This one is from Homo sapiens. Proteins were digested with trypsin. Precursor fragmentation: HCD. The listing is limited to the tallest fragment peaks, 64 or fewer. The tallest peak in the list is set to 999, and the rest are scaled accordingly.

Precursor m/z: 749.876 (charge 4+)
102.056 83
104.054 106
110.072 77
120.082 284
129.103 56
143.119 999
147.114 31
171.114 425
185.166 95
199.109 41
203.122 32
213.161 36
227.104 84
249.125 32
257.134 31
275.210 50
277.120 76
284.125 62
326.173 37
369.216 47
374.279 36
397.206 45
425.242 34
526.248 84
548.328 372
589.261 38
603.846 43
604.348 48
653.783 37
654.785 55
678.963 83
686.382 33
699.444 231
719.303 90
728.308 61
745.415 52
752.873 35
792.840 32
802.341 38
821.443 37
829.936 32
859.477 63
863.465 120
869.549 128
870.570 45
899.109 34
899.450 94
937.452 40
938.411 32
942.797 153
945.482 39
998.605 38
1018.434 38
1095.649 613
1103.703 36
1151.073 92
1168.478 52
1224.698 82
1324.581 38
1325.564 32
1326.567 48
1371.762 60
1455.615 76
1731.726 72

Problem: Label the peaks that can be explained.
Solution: y1 +K 147.114, y2 +K 275.210, y3 +V 374.279, y6 +PEV 699.444, y8 +GL 869.549, y9 +E 998.605, y10 +P 1095.649, y10++ 548.328, y11 +E 1224.698, y12 +F 1371.762, y12++ 686.382, y15++ +GTE 829.936, y21++ 1151.073, y25+++ 899.109, y26+++ +M 942.797, b2 +AV 171.114, b8++ 397.206, y1-H2O 129.103, y11-H2O++ 603.846, a2 143.119, internal-EP-CO 199.109, internal-EP 227.104, internal-EF-CO 249.125, internal-EF 277.120, internal-PEG 284.125, internal-PEV 326.173, internal-PEVV 425.242, immonium E 102.056, immonium M 104.054, immonium H 110.072, immonium F 120.082, y11-H2O++ isotope 604.348, y25+++ isotope 899.450

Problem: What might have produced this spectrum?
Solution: {"AVMSGIHPAEDTEGTEFEPEGLPEVVKK": "firm"}

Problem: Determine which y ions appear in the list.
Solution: y1, y2, y3, y6, y8, y9, y10, y11, y12, y15, y21, y25 and y26.

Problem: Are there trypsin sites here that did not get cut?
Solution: Cleavage did not occur after K27; the total is 1.

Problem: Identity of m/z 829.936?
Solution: At m/z 829.936: y15++, corresponding to the last 15 residues (GTEFEPEGLPEVVKK), charge 2+.

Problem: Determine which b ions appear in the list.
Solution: b2 and b8.